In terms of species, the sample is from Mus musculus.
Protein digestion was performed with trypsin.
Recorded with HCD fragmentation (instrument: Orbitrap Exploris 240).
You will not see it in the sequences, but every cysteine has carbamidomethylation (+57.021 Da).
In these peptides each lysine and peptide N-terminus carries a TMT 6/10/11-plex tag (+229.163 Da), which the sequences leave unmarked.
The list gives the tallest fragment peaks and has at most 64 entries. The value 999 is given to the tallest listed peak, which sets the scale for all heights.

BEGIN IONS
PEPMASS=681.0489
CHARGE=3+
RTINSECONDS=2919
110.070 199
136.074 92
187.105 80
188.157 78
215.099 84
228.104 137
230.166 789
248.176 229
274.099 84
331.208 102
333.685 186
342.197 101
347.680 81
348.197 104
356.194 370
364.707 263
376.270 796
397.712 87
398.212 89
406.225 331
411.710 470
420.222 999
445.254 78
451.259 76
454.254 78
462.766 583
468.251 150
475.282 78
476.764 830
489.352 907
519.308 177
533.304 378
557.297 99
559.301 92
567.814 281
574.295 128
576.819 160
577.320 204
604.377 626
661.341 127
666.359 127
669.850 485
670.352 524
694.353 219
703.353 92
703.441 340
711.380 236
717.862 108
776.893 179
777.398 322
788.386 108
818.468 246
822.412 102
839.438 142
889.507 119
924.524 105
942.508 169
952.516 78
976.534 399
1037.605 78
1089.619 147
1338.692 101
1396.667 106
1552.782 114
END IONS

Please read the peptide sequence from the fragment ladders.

The precursor appears at m/z 681.0489 with charge 3+; its neutral mass is 2040.125 Da.

Here is the y series, read from the C-terminus and starting from water plus a proton (19.018):
y1 376.270: +357.252 = K(+229.16)
y2 489.352: +113.082 = L/I
y3 604.377: +115.025 = D
y4 703.441: +99.064 = V
y5 818.468: +115.027 = D
y6 889.507: +71.039 = A
y7 976.534: +87.027 = S
y8 1089.619: +113.085 = L/I
MH+ exceeds the last y ion by 951.51, corresponding to unidentified residues

b ladder, read from the N-terminal end, beginning with a proton (1.007):
b 711.380: +710.373 = unidentified residues
b 839.438: +128.058 = Q
b 952.516: +113.078 = L/I
b 1338.692: +386.176 = unidentified residues
b 1552.782: +214.090 = a gap that fits D + V (order open)
Difference between MH+ less water and the last b ion: 470.34 = a gap that fits K(+229.16) + L/I (order open)

So far the sequence reads [710.373]QLLSADVDLK, with masses in place of the unread parts. Any L could be I.

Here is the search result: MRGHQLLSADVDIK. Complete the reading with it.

710.373 = (+229.16)-MRGH (calculated 710.385)
The peptide's calculated mass is 2040.156 Da.

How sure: near certain
Ions assigned:
110.070 Imm-H
187.105 DV-CO internal
215.099 DV internal
230.166 cleaved tag
274.099 SAD internal
347.680 b4-NH3²⁺
356.194 b4²⁺
376.270 y1
411.710 b5-NH3²⁺
420.222 b5²⁺
445.254 y6²⁺
468.251 b6-NH3²⁺
476.764 b6²⁺
489.352 y2
533.304 b7²⁺
557.297 b3-NH3
567.814 b8-H2O²⁺
576.819 b8²⁺
577.320 b8²⁺ iso1
604.377 y3
661.341 b10-NH3²⁺
669.850 b10²⁺
670.352 b10²⁺ iso1
694.353 b4-NH3
703.441 y4
711.380 b4
776.893 b12²⁺
777.398 b12²⁺ iso1
818.468 y5
822.412 b5-NH3
839.438 b5
889.507 y6
924.524 a6
952.516 b6
976.534 y7
1089.619 y8
1338.692 b10
1552.782 b12